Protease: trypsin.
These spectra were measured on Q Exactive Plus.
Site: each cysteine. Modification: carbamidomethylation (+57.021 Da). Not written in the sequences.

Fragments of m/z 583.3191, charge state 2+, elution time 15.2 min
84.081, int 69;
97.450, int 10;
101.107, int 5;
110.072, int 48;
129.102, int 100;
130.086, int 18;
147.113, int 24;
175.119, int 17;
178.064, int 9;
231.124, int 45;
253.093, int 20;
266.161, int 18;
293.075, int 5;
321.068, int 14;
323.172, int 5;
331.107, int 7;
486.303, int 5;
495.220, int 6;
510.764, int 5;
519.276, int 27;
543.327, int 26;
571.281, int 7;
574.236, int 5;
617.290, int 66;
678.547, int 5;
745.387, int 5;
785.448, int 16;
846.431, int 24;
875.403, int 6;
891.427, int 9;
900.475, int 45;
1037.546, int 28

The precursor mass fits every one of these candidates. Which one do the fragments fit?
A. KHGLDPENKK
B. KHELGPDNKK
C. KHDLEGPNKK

The answer is C.

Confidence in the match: high, 99%
Matched peaks:
129.102,y1-H2O
84.081,immonium K-NH3
110.072,immonium H
900.475,y8
1037.546,y9
519.276,y9 2+
543.327,y5
147.113,y1
266.161,b2
130.086,y1-NH3
785.448,y7
891.427,b8
495.220,int. HDLE
486.303,y4
510.764,y9-NH3 2+
101.107,a1